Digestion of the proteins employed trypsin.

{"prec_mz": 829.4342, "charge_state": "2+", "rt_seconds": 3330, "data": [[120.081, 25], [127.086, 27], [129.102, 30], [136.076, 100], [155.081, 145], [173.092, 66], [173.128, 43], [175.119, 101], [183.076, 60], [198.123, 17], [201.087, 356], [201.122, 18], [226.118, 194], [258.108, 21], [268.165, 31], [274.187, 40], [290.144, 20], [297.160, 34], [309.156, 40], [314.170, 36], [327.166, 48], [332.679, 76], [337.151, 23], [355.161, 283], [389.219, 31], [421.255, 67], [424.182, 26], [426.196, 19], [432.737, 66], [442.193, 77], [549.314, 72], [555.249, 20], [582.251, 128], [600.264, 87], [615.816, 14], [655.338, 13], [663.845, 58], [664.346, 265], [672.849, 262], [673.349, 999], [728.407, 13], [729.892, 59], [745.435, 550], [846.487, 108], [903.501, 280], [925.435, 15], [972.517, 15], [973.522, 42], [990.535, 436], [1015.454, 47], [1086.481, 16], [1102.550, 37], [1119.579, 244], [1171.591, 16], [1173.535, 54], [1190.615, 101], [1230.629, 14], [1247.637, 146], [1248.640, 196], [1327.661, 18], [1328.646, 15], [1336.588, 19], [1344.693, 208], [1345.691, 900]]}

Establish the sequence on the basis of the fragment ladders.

The precursor at m/z 829.4342, charge 2+, has a neutral mass of 1656.854 Da.

y series from the C-terminal end, starting value H2O + H+ (19.018):
y1 175.119: +156.101 = R
y2 274.187: +99.068 = V
y3 421.255: +147.068 = F
y4 549.314: +128.059 = Q
y6 745.435: +196.121 = maybe P + V; order not shown
y7 846.487: +101.052 = T
y8 903.501: +57.014 = G
y9 990.535: +87.034 = S
y10 1119.579: +129.044 = E
y11 1190.615: +71.036 = A
y12 1247.637: +57.022 = G
y13 1344.693: +97.056 = P
Mass difference, last y ion to MH+: 313.17 = a gap that this step does not resolve

We read the b series from the N-terminus, starting from a proton (1.007):
b2 201.087: +200.080 = maybe A + E; order not shown
b3 314.170: +113.083 = L/I

That gives [gap 200.080]LPGAESGT[gap 196.121]QFVR; these steps do not settle the rest. Any L could be I.

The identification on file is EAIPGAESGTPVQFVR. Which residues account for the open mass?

EA accounts for the 200.080 gap (calc. 200.080).
PV accounts for the 196.121 gap (calc. 196.121).
The peptide's calculated mass is 1656.847 Da.

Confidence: 99%
Ion assignments: imm F = 120.081 | internal PG-CO = 127.086 | internal PG = 155.081 | a2 = 173.092 | y1 = 175.119 | b2-H2O = 183.076 | b2 = 201.087 | internal PGA = 226.118 | internal GAE = 258.108 | internal IPG = 268.165 | y2 = 274.187 | b3 = 314.170 | internal PGAE = 355.161 | y3 = 421.255 | internal PGAES = 442.193 | y4 = 549.314 | y13-H2O++ = 663.845 | y13++ = 672.849 | y6-NH3 = 728.407 | y6 = 745.435 | y7 = 846.487 | y8 = 903.501 | y9-H2O = 972.517 | y9 = 990.535 | y10-NH3 = 1102.550 | y10 = 1119.579 | y11 = 1190.615 | y12 = 1247.637 | y12 isotope = 1248.640 | y13-NH3 = 1327.661 | y13 = 1344.693